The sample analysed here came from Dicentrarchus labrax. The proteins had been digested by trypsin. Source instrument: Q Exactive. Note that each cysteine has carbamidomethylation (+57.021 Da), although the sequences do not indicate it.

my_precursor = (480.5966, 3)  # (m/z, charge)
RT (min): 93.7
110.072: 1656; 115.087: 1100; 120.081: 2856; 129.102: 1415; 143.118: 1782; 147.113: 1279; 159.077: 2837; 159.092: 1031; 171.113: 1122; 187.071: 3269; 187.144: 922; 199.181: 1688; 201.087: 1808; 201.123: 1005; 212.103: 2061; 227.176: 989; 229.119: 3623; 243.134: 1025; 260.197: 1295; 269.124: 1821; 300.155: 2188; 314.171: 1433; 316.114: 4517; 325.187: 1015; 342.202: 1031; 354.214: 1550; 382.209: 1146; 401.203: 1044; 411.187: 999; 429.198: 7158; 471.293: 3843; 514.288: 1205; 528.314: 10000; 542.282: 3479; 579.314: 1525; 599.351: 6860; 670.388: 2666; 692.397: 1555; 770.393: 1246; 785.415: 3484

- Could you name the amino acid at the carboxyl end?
  K, lysine.

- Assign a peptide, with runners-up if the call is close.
  - IDAELLDAAGPNLK - 0.99

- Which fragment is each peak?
  147.113 y1 | 260.197 y2 | 471.293 y4 | 528.314 y5 | 599.351 y6 | 670.388 y7 | 785.415 y8 | 229.119 b2 | 300.155 b3 | 429.198 b4 | 542.282 b5 | 770.393 b7 | 129.102 y1-H2O | 411.187 b4-H2O | 201.123 a2 | 401.203 a4 | 514.288 a5 | 159.077 internal DA-CO | 187.071 internal DA | 199.181 internal LL-CO | 201.087 internal AE | 212.103 internal PN | 227.176 internal LL | 243.134 internal EL | 269.124 internal GPN | 314.171 internal AEL | 316.114 internal DAE | 325.187 internal PNL | 342.202 internal LLD | 382.209 internal GPNL

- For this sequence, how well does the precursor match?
  Compared with the calculated m/z (480.5962), the error amounts to +0.8 ppm.